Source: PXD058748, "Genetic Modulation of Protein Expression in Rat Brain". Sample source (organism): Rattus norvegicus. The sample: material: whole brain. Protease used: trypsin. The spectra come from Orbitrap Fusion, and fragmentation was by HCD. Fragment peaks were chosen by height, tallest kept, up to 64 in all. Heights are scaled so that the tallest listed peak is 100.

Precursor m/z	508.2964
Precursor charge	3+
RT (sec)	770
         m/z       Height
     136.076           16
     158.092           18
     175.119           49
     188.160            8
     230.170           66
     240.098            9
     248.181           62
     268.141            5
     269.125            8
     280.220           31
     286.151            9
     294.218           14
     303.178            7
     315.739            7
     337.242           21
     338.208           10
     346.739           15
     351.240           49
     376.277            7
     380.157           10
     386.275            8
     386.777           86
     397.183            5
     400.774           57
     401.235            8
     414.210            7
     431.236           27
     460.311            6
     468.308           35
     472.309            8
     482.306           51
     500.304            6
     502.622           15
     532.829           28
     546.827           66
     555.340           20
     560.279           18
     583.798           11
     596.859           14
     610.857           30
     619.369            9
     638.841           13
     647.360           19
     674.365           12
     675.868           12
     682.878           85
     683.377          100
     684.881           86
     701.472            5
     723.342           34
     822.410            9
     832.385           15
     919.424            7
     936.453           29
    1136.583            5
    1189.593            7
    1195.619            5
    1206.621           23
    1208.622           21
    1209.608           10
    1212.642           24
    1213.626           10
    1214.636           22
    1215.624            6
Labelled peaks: tag ion at 230.170 | b5 2+ at 546.827 | b3 2+ at 400.774 | b4 2+ at 482.306 | b2 2+ at 351.240 | y1 at 175.119 | y5 at 723.342 | b6 2+ at 610.857 | y7 at 936.453 | y3 at 431.236 | y4 at 560.279 | y1-NH3 at 158.092 | Imm-Y at 136.076 | precursor-NH3 3+ at 502.622 | b1 2+ at 294.218 | y2-NH3 at 286.151 | y6 at 822.410 | y7-NH3 at 919.424 | y2 at 303.178 | y3-NH3 at 414.210 | b2 at 701.472
Best hit: [TMT6plex]-K[TMT6plex]NVYEQQR
Chance of being right: 0.99
Mods: a TMT 6/10/11-plex tag on the N-terminus and a TMT 6/10/11-plex tag on K1
Elemental formula: C61[13C]8H113N17[15N]2O19
Theoretical neutral mass: 1521.8669 Da
Mass error: +0.3 ppm
Matched intensity: 39%
Bond coverage: 7 of 7
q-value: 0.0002
Observed mass: 1521.867 Da